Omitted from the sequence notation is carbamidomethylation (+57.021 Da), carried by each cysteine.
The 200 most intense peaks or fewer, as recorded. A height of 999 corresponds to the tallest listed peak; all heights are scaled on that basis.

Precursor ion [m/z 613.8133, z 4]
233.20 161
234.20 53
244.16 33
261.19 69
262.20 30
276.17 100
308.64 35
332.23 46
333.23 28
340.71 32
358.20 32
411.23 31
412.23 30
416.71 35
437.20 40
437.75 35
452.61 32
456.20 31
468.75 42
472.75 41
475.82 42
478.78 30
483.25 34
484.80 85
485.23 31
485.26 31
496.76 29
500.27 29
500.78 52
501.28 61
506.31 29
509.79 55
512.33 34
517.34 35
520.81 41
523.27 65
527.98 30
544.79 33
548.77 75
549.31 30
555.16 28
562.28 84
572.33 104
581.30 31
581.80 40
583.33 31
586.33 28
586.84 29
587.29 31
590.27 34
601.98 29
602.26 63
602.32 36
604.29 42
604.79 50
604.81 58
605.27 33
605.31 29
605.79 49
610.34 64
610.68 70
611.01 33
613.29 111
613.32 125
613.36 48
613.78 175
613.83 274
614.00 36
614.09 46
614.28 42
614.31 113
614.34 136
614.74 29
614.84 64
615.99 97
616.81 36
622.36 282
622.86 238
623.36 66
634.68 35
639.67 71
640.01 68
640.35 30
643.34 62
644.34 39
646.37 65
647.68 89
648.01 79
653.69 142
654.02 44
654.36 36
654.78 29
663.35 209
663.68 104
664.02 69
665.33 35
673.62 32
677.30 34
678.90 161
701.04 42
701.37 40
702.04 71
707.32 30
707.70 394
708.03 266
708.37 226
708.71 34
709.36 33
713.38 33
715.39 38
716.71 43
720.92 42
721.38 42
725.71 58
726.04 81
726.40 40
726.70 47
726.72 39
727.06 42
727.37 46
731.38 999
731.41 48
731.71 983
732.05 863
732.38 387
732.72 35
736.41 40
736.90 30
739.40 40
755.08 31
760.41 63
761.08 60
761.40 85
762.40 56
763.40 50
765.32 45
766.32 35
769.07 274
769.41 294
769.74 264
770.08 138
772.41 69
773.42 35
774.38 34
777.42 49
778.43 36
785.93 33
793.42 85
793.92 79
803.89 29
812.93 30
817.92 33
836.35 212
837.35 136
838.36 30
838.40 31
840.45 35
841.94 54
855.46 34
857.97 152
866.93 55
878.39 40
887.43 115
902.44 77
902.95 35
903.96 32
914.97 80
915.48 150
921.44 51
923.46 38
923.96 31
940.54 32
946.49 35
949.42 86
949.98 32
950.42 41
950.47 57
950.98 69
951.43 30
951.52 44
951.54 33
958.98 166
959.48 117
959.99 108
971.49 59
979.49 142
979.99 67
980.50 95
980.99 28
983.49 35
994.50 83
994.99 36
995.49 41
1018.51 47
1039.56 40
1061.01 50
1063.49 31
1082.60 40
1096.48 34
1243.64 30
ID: FLAYEDKNDIPKEKDEKIAW
Confidence: near certain, 99%
Other possibilities: none close
Elemental formula: C113H170N26O35
Mass error: -3.3 ppm
Bond coverage: 13 of 19
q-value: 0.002
Protein: Lactoylglutathione lyase (GLO1, Q04760)
Position in protein: 72-91
Neutral mass: 2451.224 Da
Order not fixed by the main ion series: E5-D6, N8-D9, P11-K12, E13-K14, K17-I18, A19-W20
Peak assignments:
a2: 233.20
b2: 261.19
y2: 276.17
b3: 332.23
y4: 517.34
y14^3: 572.33
y10^2: 622.36
y5: 646.37
b11^2 or y16^3: 653.69
y11^2: 678.90
y17^3: 707.70
y18^3: 731.38
b6: 739.40
y6: 761.40
y19^3: 769.41
y13^2: 793.42
b16-H2O^2: 959.48
y16^2: 979.49
y8: 1018.51
y10: 1243.64

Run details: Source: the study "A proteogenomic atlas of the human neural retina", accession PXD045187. Source species: Homo sapiens. Recorded for this sample: material: neural retina; clinical group: healthy (no visual impairment). Protein cleavage by chymotrypsin. The spectra were recorded on timsTOF Pro 2. Expect fragment mass errors of up to 0.5 m/z.